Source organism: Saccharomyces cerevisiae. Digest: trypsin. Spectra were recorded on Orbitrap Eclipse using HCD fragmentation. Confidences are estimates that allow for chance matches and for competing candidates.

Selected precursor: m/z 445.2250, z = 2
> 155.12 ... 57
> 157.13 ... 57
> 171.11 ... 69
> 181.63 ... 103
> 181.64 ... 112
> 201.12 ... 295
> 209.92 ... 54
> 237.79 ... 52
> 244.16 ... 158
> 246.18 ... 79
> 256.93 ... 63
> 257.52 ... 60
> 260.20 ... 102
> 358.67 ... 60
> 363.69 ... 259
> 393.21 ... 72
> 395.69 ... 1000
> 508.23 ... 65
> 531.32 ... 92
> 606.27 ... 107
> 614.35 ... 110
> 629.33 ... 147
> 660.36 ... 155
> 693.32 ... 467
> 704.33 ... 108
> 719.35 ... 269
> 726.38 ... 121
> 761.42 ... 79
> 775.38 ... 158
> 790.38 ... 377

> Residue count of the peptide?
8 residues long.

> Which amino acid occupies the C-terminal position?
Lysine, written K.

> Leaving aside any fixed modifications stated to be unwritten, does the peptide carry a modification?
Affirmative: oxidation on M6.

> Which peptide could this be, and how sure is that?
VPGQDM[Oxidation]VK (0.95)

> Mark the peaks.
y2 246.18
y3 393.21
y6 693.32
y7 790.38
y7^2 395.69
y7-CH4SO 726.38
y7-CH4SO^2 363.69

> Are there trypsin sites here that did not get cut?
There are none.

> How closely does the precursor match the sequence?
Theoretical m/z = 445.2260, thus error = -2.3 ppm.

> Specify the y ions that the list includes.
y2, y3, y6 and y7.